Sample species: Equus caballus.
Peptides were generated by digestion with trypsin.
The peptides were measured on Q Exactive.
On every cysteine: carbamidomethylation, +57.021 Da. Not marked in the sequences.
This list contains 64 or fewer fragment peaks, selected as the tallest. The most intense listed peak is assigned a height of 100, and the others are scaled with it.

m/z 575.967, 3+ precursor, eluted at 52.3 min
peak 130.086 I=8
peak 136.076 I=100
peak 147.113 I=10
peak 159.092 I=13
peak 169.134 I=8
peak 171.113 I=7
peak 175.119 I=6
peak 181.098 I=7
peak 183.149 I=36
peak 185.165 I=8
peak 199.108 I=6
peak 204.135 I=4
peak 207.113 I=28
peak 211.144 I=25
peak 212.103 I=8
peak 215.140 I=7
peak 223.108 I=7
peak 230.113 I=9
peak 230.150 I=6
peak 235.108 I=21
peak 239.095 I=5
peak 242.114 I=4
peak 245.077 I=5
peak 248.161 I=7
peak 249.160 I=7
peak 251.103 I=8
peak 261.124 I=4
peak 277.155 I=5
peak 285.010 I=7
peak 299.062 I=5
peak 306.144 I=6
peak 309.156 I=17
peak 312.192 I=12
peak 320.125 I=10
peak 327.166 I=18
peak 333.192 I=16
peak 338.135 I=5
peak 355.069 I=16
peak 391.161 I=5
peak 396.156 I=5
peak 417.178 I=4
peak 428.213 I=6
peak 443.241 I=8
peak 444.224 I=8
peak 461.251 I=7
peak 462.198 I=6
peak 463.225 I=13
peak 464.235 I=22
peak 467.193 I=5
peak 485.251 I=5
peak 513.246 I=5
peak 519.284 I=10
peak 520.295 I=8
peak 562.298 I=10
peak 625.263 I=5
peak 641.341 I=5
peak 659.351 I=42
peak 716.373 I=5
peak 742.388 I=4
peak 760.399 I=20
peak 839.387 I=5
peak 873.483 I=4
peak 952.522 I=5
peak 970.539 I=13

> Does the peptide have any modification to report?
Modifications to report: none.

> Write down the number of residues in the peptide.
Length: 15 residues.

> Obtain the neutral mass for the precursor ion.
The value is 1724.879 Da, the product of (m/z − 1.00728) and 3.

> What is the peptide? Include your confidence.
YAASSYLPLTPTQWK (confident, 99%)

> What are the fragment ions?
ion	m/z
y1-NH3	130.086
immonium Y	136.076
y1	147.113
immonium W	159.092
int(TP-CO)	171.113
int(TP-H2O)	181.098
int(LP-CO)	183.149
int(TP)	199.108
a2	207.113
int(LP)	211.144
int(TQ-H2O)	212.103
int(LT)	215.140
int(SY-CO)	223.108
int(TQ)	230.113
b2	235.108
int(YL-CO)	249.160
int(SY)	251.103
int(YL)	277.155
b3	306.144
int(PTQ-H2O)	309.156
int(PLT)	312.192
int(SSY-H2O)	320.125
int(PTQ)	327.166
y2	333.192
int(SSY)	338.135
int(TPTQ)	428.213
y3-H2O	443.241
y3-NH3	444.224
y3	461.251
b5-H2O	462.198
int(PTQW)	513.246
y4	562.298
b6-H2O	625.263
y5-H2O	641.341
y5	659.351
y6-H2O	742.388
y6	760.399
y7	873.483
y8-H2O	952.522
y8	970.539